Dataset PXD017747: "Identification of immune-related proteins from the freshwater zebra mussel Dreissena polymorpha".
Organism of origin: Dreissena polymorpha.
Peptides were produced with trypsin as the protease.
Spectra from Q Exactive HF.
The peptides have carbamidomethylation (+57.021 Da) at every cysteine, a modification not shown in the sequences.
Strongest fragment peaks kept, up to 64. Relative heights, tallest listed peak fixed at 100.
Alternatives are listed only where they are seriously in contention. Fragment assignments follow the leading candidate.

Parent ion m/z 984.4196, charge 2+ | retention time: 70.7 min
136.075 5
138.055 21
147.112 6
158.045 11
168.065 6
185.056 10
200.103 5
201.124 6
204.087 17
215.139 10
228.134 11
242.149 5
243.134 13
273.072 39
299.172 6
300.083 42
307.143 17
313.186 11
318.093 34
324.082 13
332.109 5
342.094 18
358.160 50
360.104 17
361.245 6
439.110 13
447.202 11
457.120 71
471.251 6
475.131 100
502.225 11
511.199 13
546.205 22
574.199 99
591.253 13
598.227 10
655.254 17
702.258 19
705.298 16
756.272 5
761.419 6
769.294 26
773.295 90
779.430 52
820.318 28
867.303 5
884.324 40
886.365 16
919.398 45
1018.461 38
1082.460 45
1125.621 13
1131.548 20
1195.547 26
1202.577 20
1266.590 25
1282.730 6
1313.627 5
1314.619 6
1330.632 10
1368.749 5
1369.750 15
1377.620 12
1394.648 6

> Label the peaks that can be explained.
y1 147.11; y2 307.14; y4 511.20; y5 598.23; y6 655.25; y7 769.29; y8 884.32; y10 1082.46; y11 1195.55; y12 1266.59; y13 1394.65; b1 158.05; b2 273.07; b3 360.10; b4 475.13; b5 574.20; b6 702.26; b7 773.30; y4-CH4SO 447.20; y6-CH4SO 591.25; y7-CH4SO 705.30; y8-NH3 867.30; y9-CH4SO 919.40; y10-CH4SO 1018.46; y11-CH4SO 1131.55; y12-CH4SO 1202.58; y13-NH3 1377.62; b3-H2O 342.09; b4-H2O 457.12; b7-NH3 756.27; a3 332.11; a5 546.21; internal-QA 200.10; internal-VQ 228.13; internal-VQA 299.17; internal-DSD-H2O 300.08; internal-QAL 313.19; internal-DSD 318.09

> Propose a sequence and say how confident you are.
(ac)-DDSDVQALVVDNGSGM(ox)CK, 99%

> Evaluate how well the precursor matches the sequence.
The calculated m/z comes out at 984.4197, for an error of -0.1 ppm.

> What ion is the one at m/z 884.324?
The peak at m/z 884.324 is y8: the last 8 residues (DNGSGMCK), charge 1+.